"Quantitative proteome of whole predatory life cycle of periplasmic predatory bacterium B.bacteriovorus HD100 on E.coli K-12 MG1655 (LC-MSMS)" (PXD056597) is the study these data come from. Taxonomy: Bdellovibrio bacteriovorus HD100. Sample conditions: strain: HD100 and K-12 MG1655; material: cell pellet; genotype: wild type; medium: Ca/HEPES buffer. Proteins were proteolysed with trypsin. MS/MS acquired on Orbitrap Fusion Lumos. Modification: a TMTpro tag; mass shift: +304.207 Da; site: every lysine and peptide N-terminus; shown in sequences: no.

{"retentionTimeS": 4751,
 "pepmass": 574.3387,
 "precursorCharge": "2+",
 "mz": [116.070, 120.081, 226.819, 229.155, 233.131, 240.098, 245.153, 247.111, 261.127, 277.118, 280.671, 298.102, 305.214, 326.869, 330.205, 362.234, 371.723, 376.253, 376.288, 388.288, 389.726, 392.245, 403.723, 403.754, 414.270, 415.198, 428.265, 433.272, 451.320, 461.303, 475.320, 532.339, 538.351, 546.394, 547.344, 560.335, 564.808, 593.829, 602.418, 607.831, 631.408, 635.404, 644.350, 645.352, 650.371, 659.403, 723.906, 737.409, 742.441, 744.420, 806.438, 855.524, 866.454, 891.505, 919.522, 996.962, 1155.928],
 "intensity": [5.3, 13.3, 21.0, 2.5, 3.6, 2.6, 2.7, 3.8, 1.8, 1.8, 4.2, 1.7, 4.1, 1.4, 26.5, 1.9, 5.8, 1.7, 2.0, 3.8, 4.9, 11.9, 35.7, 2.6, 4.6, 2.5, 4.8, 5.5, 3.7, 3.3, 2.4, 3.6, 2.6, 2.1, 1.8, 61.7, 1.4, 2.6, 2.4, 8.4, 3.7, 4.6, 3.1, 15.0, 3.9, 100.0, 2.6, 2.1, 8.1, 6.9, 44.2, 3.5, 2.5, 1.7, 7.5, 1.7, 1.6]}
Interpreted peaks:
y1	116.070
y2	229.155
int M[Oxidation]L-CO	233.131
int VM[Oxidation]	247.111
int M[Oxidation]L	261.127
whole tag	305.214
b1	392.245
int PAVM[Oxidation]	415.198
a2	461.303
a3	532.339
b3	560.335
a4	631.408
b4	659.403
b5-CH4SO	742.441
b5	806.438
b6-CH4SO	855.524
b6	919.522
Rank 1: SPAVM[Oxidation]LLP
Posterior probability: 0.99
Modifications: oxidation on M5; Elemental formula: C46[13C]7H91N9[15N]2O14S; Calculated monoisotopic mass: 1146.6643 Da; Bond coverage: 6 of 7; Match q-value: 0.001; Protein: PA14 domain-containing protein (Bd3184, Q6MIH4); Protein positions: 385-392; Species: Bdellovibrio bacteriovorus; Residues whose order the peaks leave open: P2-A3